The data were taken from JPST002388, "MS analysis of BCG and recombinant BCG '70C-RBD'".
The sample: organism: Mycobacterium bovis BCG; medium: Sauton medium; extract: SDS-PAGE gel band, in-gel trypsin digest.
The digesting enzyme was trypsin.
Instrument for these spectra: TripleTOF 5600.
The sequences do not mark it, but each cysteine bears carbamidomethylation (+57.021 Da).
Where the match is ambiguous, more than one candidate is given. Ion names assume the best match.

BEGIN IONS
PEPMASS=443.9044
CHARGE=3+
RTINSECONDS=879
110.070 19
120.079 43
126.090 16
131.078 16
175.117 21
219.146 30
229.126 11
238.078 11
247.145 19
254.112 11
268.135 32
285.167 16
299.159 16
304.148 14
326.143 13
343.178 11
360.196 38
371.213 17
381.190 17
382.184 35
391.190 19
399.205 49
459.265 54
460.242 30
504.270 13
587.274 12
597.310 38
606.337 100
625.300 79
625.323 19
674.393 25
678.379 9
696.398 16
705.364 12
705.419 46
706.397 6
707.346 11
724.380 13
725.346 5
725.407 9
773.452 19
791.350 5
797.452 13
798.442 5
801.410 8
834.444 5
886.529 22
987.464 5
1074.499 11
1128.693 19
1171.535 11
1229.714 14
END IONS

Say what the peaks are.
y1 at 175.12, y3 at 360.20, y4 at 459.27, y5 at 606.34, y7 at 834.44, b2 at 285.17, b3 at 399.21, b5 at 625.30, b6 at 724.38, y2-NH3 at 229.13, y3-NH3 at 343.18, b3-NH3 at 382.18, b5-H2O 2+ at 304.15, b6-NH3 at 707.35, a3 at 371.21, a5 at 597.31, int(VF-CO) at 219.15, int(VF) at 247.15, imm(F) at 120.08

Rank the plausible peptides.
QRNPEVFVNAR
Probability: 99%

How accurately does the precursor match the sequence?
Expected m/z 443.9056; deviation -2.7 ppm.

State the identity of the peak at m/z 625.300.
That peak, m/z 625.300, is b5: the first 5 residues (QRNPE), charge 1+.

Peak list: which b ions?
b2, b3, b5 and b6.